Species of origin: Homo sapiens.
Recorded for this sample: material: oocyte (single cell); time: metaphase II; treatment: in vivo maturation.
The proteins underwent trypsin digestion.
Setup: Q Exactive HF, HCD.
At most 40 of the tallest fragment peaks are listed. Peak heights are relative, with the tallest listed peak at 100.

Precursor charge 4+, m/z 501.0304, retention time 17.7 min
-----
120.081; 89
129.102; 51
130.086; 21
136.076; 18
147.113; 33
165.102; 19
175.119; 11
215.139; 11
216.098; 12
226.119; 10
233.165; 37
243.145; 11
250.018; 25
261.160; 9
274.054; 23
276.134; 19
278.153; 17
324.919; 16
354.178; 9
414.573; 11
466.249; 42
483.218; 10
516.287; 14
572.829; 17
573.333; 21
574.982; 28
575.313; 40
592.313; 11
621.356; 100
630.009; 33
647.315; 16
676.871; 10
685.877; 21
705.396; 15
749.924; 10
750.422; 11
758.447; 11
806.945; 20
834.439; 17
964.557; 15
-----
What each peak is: 147.113 is y_1, 278.153 is y_2, 516.287 is y_9++, 572.829 is y_10++, 621.356 is y_11++, 414.573 is y_11+++, 685.877 is y_12++, 749.924 is y_13++, 806.945 is y_14++, 630.009 is y_16+++, 261.160 is b_2, 129.102 is y_1-H2O, 130.086 is y_1-NH3, 647.315 is y_6-H2O, 676.871 is y_12-H2O++, 233.165 is a_2, 216.098 is int SQ, 243.145 is int NK, 276.134 is int FQ, 120.081 is imm(F), 573.333 is y_10++ 13C, 750.422 is y_13++ 13C
Leading candidate: IFQNKEPLIRPTASQMK 99%
Theoretical neutral mass: 2000.0877 Da
Mass error: +2.4 ppm
Share of listed intensity explained: 64%
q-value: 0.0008
From protein: NACHT, LRR and PYD domains-containing protein 11 (NLRP11, P59045)
Position in protein: 601-617
Residues the ladder does not order: I9-Q15